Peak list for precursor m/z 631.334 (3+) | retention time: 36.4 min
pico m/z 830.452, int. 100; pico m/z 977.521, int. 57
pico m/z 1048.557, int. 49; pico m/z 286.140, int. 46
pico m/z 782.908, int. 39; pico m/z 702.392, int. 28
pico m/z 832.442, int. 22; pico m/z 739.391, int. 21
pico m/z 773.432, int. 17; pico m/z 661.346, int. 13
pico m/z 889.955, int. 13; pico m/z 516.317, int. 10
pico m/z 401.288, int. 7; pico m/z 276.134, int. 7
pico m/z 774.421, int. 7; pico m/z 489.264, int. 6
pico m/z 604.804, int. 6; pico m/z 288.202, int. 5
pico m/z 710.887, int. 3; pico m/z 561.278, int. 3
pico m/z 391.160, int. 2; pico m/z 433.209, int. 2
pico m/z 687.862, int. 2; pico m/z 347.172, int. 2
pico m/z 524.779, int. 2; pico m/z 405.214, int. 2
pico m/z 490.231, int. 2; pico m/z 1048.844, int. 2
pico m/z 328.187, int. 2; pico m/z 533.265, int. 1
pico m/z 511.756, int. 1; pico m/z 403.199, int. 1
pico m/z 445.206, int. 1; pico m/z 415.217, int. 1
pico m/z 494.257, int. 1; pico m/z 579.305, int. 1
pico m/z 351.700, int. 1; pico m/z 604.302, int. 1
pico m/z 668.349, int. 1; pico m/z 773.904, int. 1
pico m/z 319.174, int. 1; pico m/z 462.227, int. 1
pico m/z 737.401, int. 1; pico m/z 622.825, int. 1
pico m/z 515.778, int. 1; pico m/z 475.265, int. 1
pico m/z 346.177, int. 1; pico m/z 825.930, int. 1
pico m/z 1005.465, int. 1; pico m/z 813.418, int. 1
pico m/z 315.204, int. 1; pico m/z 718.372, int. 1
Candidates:
* LDVSGVLSVFRDEATGAR (99%)
PTMs: none
Cleavages seen: 10 of 17
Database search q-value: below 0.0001
Source protein: HTH-type transcriptional regulator (MXAN_3679, Q1D657)
Residues: 177-194
Protein's organism: Myxococcus xanthus
Measured neutral mass: 1890.980 Da
Order not fixed by the main ion series: S8-V9, F10-D12, A14-R18
Interpreted peaks: 328.187 [b3] | 415.217 [b4] | 475.265 [y5] | 511.756 [y9++] | 604.302 [y6] | 604.804 [y11++] | 661.346 [y12++] | 710.887 [y13++] | 739.391 [y14++] | 773.904 [y15-H2O++] | 782.908 [y15++] | 832.442 [y16++] | 889.955 [y17++] | 1005.465 [y9-NH3]
Probable co-eluting peptide: DVAFGAWDIIR, 2+, precursor 631.83. Ions: 286.140 [b3] | 288.202 [y2] | 401.288 [y3] | 433.209 [b4] | 490.231 [b5] | 516.317 [y4] | 702.392 [y5] | 773.432 [y6] | 830.452 [y7] | 977.521 [y8] | 1048.557 [y9]

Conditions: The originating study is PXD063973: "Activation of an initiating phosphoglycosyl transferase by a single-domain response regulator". Source species: Myxococcus xanthus DK 1622. The sample: strain: DK1622 background; material: cells. The proteins underwent trypsin digestion. Measured on Orbitrap Exploris 480 (HCD).